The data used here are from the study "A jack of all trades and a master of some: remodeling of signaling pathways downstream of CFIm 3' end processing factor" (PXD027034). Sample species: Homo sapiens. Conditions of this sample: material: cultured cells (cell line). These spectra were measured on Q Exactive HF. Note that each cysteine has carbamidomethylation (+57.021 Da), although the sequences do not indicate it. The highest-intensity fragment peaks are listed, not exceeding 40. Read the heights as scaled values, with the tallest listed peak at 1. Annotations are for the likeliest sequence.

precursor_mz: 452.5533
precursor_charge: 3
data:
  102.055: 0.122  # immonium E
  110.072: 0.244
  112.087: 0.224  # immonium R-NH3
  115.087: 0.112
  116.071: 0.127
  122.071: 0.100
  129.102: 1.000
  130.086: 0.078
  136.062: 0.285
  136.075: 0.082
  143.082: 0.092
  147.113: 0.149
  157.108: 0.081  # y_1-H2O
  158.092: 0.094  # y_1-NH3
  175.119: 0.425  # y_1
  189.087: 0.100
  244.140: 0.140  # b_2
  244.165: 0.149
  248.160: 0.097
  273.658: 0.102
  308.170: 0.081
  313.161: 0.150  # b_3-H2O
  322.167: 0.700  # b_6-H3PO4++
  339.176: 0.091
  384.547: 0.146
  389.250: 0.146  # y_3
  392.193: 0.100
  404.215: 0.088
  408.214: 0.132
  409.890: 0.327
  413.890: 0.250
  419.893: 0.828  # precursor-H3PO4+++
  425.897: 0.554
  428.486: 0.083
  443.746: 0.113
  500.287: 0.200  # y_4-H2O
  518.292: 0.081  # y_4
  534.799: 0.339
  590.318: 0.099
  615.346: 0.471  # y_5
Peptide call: RSSRSS(ph)PELTR (moderate, 70%); RSS(ph)RSSPELTR (very weak, 15%); RSSRS(ph)SPELTR (very weak, 5%)
Too few site-determining ions to place the modification firmly.
Protein match: Serine/arginine repetitive matrix protein 2 (SRRM2, Q9UQ35)
Position in protein: 1689-1699
Taxon: Homo sapiens
Precursor neutral mass: 1354.638 Da